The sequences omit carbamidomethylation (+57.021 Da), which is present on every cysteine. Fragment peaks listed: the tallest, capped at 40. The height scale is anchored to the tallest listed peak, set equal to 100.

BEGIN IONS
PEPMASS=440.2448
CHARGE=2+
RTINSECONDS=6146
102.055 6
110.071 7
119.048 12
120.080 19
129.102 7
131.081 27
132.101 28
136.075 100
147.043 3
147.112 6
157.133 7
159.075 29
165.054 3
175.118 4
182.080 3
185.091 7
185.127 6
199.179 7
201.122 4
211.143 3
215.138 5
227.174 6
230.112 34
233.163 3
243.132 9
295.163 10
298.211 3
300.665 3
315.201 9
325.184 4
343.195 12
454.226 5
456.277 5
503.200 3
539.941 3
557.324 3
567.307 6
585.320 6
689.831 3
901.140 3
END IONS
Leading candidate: ASAILEYL
ID confidence: 0.99
Other candidates: none
Modifications: none; Molecular formula: C41H66N8O13; Theoretical neutral mass: 878.4749 Da; Mass error: +0.1 ppm; Intensity explained: 76%; Bond coverage: 6 of 7; From protein: COP9 signalosome complex subunit 3 (Bma-csn-3, A0A0K0IN04); Residues: 289-296; Organism: Brugia malayi; Residues whose order the peaks leave open: A1-S2
Assignments: 102.055 = imm E, 131.081 = a2, 132.101 = y1, 136.075 = imm Y, 157.133 = internal AI-CO, 159.075 = b2, 185.127 = internal AI, 199.179 = internal IL-CO, 215.138 = internal LE-CO, 227.174 = internal IL, 230.112 = b3, 243.132 = internal LE, 295.163 = y2, 298.211 = internal AIL, 315.201 = a4, 325.184 = b4-H2O, 343.195 = b4, 456.277 = b5, 557.324 = a6, 567.307 = b6-H2O, 585.320 = b6

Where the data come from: The biological source of the sample is Brugia malayi. Conditions of this sample: material: microfilariae; time: microfilariae; treatment: PNGase F deglycosylation in 18O water; extract: total tryptic peptides (no enrichment). Protease: trypsin. Tandem mass spectra were obtained on Q Exactive by means of HCD fragmentation.